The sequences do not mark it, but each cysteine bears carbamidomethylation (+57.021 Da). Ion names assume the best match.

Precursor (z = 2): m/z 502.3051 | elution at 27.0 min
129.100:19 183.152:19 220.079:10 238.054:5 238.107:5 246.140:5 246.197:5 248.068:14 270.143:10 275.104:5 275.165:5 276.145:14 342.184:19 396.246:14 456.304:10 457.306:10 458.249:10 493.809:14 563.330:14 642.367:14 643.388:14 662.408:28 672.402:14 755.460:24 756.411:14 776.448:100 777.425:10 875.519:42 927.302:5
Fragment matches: y4 (563.330); y5 +V (662.408); y6 +N (776.448); y7 +V (875.519); parent-NH3(2+) (493.809)
Call: KVNVQFLR (prob. 99%)
Mods: none
Chemical formula: C46H78N14O11
Mass error: -1.8 ppm
Share of listed intensity explained: 42%
Bonds covered: 4 of 7
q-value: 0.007
Residues the ladder does not order: Q5-R8

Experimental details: The digest was prepared with trypsin.